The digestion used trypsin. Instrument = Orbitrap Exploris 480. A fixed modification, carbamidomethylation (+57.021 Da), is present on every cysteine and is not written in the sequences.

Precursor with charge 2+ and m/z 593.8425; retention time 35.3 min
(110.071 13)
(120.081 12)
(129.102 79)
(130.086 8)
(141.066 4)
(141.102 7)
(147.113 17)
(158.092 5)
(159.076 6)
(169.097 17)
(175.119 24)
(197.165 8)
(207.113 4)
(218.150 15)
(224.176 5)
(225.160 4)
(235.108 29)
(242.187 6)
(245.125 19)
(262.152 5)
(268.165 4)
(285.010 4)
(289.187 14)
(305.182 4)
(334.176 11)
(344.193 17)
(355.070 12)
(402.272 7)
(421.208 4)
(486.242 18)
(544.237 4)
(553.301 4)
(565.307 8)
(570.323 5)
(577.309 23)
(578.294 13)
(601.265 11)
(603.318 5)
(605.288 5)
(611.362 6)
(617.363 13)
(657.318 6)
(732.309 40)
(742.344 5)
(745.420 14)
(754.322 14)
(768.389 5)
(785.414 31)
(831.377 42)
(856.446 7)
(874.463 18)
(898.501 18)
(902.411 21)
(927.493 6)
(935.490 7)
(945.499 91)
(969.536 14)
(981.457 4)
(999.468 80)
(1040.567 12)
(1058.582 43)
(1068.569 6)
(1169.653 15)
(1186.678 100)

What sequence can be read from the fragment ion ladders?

The neutral mass of the precursor (m/z 593.8425, 2+) is 1185.670 Da.

y ladder, starting at 19.018 for water plus a proton, read from the C-terminus:
y1 147.113: +128.095 = K
y2 218.150: +71.037 = A
y3 289.187: +71.037 = A
y4 402.272: +113.085 = L/I
y6 617.363: +215.091 = possibly N + T, or Q + S
y7 745.420: +128.057 = Q
y8 874.463: +129.043 = E
y9 945.499: +71.036 = A
y10 1058.582: +113.083 = L/I
Taking the last y ion from MH+ leaves 128.10 = K

b series, N-terminal end first, starting from the mass of a proton (1.007):
b2 242.187: +241.180 = possibly K + L/I
b(n) 570.323: +328.136 = a stretch of undetermined residues
b(n) 785.414: +215.091 = possibly N + T, or Q + S
b(n) 898.501: +113.087 = L/I
b(n) 969.536: +71.035 = A
b(n) 1040.567: +71.031 = A
Mass difference, last b ion to MH+ minus H2O: 128.10 = K

Sequence with mass gaps: KLAEQ<gap 215.091>LAAK. Each L may be isoleucine.

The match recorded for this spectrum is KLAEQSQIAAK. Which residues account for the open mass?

SQ weighs 215.091, for the gap of 215.091.
The peptide's calculated mass is 1185.672 Da.

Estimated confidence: 0.99
Annotated peaks:
ion	m/z
y1-H2O	129.102
y1-NH3	130.086
y1	147.113
y2	218.150
b2-H2O	224.176
b2-NH3	225.160
b2	242.187
y3	289.187
y4	402.272
b5-NH3	553.301
b5	570.323
y6	617.363
y7	745.420
b7-NH3	768.389
b7	785.414
y8-H2O	856.446
y8	874.463
b8	898.501
y9-H2O	927.493
y9	945.499
b9	969.536
b10	1040.567
y10	1058.582
parent	1186.678
Probably co-isolated: GEPAVMDHSSR, charge 2, m/z 593.27; its peaks: y1 175.119, y2 262.152, y4 486.242, y5 601.265, y6 732.309, y7 831.377, y8 902.411, y9 999.468